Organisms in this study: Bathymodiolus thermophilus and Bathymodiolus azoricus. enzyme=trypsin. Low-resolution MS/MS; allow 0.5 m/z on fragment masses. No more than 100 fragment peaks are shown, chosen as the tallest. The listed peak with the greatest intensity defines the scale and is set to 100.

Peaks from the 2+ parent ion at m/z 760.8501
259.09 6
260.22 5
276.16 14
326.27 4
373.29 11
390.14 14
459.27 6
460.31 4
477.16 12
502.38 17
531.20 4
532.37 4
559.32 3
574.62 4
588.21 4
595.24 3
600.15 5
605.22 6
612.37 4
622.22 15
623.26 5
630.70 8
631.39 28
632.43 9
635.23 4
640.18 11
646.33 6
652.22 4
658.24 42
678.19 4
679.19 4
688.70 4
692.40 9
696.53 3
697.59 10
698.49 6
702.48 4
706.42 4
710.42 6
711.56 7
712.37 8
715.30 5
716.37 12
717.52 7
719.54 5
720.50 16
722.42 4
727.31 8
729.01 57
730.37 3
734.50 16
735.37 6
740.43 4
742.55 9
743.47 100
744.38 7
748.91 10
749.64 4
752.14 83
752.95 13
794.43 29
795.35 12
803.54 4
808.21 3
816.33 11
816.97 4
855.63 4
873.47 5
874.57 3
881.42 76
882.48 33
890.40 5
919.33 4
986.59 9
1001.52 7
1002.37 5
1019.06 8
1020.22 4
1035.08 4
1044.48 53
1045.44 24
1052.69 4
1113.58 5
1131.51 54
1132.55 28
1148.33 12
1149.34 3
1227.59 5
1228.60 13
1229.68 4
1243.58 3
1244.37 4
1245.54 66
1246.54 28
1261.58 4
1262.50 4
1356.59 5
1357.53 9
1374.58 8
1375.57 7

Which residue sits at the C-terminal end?
K, that is, lysine.

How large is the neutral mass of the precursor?
It is 1519.686 Da, since (m/z − 1.00728) × 2 gives that value.

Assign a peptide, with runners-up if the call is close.
M[Oxidation]QNSYSYEELIK - confident

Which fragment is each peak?
* 259.09 = b2-NH3
* 260.22 = y2
* 276.16 = b2
* 373.29 = y3
* 390.14 = b3
* 459.27 = b4-H2O
* 477.16 = b4
* 502.38 = y4
* 622.22 = b5-H2O
* 631.39 = y5
* 632.43 = y5 isotope
* 640.18 = b5
* 727.31 = b6
* 752.14 = precursor-H2O^2
* 794.43 = y6
* 795.35 = y6 isotope
* 881.42 = y7
* 882.48 = y7 isotope
* 890.40 = b7
* 1044.48 = y8
* 1045.44 = y8 isotope
* 1113.58 = y9-H2O
* 1131.51 = y9
* 1132.55 = y9 isotope
* 1148.33 = b9
* 1149.34 = b9 isotope
* 1227.59 = y10-H2O
* 1228.60 = y10-NH3
* 1229.68 = y10-NH3 isotope
* 1244.37 = b10-NH3
* 1245.54 = y10
* 1246.54 = y10 isotope
* 1261.58 = b10
* 1262.50 = b10 isotope
* 1357.53 = b11-NH3
* 1374.58 = b11
* 1375.57 = b11 isotope

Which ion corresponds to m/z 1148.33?
Ion: b9. m/z: 1148.33. Corresponds to the first 9 residues (MQNSYSYEE), charge 1+.

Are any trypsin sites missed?
None were missed.

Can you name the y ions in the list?
y2, y3, y4, y5, y6, y7, y8, y9 and y10.

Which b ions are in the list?
b2, b3, b4, b5, b6, b7, b9, b10 and b11.